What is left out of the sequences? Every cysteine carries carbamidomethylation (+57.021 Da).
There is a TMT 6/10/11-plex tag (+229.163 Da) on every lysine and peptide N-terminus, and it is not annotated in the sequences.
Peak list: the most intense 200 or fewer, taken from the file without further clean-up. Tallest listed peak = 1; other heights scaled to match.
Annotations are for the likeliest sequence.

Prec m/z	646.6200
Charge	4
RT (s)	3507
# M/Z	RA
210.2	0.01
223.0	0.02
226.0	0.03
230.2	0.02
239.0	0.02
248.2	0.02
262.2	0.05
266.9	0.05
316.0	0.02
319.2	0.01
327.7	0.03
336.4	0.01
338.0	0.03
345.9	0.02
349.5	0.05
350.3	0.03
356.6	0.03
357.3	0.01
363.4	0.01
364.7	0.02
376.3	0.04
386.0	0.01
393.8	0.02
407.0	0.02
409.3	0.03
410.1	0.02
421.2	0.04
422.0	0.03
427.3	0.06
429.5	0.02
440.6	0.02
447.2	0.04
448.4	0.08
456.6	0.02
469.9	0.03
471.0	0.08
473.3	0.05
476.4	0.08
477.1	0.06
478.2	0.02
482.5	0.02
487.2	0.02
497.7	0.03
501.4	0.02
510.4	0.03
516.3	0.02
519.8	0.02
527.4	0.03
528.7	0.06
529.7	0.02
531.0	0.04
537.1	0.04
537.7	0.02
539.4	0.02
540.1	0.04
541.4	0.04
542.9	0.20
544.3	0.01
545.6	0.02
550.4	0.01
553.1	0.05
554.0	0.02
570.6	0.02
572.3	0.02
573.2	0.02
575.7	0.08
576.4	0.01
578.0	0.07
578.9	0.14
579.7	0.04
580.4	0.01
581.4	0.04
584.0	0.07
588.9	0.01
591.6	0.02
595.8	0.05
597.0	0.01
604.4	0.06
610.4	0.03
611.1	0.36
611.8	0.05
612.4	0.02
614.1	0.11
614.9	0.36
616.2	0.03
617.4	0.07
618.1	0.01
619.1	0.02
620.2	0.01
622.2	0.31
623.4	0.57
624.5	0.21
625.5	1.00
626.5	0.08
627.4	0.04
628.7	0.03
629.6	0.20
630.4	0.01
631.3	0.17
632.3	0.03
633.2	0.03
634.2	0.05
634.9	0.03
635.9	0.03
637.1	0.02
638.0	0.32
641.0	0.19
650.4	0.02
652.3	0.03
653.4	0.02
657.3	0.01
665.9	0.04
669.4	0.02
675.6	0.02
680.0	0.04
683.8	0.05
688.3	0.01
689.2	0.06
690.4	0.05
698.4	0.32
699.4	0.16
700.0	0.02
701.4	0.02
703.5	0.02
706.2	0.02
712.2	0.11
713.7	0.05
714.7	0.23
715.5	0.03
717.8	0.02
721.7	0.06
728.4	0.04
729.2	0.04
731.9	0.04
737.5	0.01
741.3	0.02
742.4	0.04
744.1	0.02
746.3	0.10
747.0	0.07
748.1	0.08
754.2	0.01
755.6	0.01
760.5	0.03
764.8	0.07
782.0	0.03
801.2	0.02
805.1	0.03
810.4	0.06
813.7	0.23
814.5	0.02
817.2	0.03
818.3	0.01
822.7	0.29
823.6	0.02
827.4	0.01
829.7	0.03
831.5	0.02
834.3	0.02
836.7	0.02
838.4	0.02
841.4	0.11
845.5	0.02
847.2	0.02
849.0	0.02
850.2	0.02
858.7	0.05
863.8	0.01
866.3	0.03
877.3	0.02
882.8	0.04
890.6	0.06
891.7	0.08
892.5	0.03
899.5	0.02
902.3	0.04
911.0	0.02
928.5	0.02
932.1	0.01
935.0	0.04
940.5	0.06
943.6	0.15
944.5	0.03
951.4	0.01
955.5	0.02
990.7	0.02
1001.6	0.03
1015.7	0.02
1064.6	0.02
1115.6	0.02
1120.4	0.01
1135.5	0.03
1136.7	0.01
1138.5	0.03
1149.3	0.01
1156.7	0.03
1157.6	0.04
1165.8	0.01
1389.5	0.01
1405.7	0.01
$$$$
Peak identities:
| m/z | ion |
|---|---|
| 376.3 | y1 +K |
| 473.3 | y2 +P |
| 698.4 | y4 +PQ |
| 714.7 | y9++ |
| 822.7 | y11++ +DT |
| 728.4 | b5 |
| 841.4 | b6 +L |
| 940.5 | b7 +V |
| 1156.7 | b9 +DT |
| 578.9 | b9++ |
| 943.6 | b14++ |
| 813.7 | y11-H2O++ |
| 542.9 | y11-H2O+++ |
| 712.2 | b12-H2O++ |
| 471.0 | b7++ or y9-H2O+++ |
| 699.4 | y4 isotope |
Call: ASQPDLVDTPTSSKPQPK 99%
Modified residues: only the fixed ones; Molecular formula: C105[13C]12H194N25[15N]3O36; Calculated mass: 2582.4524 Da; Matched intensity: 20%; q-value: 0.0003; Precursor neutral mass: 2582.451 Da; Stretches of unproven order: A1-D5, D8-T9, P10-K14, P15-Q16

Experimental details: Derived from Homo sapiens. Conditions of this sample: fraction: 2. Digestion: trypsin. Fragment spectra were generated by CID and measured on Orbitrap Fusion Lumos. Fragment masses are of low resolution, good to about 0.5 m/z.